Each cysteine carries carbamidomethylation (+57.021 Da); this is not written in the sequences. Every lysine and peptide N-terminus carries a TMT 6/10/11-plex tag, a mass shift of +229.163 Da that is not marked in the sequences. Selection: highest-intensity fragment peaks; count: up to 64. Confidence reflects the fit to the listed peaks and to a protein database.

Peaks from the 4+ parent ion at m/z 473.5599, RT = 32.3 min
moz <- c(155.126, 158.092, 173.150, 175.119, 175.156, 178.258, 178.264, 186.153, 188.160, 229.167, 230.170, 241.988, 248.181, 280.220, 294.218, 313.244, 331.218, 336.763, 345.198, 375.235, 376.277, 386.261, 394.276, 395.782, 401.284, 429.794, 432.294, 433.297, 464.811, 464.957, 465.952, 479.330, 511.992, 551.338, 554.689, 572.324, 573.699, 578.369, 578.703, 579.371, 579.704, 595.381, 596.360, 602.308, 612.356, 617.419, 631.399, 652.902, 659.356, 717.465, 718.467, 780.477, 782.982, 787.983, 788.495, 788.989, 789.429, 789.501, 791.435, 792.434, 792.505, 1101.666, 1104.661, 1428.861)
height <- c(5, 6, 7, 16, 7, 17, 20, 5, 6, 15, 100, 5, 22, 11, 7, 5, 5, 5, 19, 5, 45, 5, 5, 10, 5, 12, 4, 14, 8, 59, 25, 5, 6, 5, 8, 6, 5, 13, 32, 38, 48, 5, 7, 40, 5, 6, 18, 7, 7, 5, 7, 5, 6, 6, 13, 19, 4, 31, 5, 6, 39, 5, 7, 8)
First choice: KLTGGADKGK
Conf.: good, 90%
Other possibilities: nothing close
Explained intensity: 24%
Observed mass: 1890.210 Da
Residues whose order the peaks leave open: G5-D7
Fragment matches: 230.170: intact tag, 294.218: b1++, 376.277: y1, 395.782: y3++, 401.284: b3++, 429.794: b4++, 433.297: y2, 551.338: b7++, 596.360: y8++, 652.902: y9++, 1101.666: b7

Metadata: The biological source of the sample is Cricetulus griseus. Sample details: tmt channels: CHO-K1-IgG cells, CHL-YN-IgG cells, lung tissue (triplicates); fraction: 24. The peptides result from digestion with trypsin. The spectra come from Orbitrap Fusion Lumos, and fragmentation was by HCD.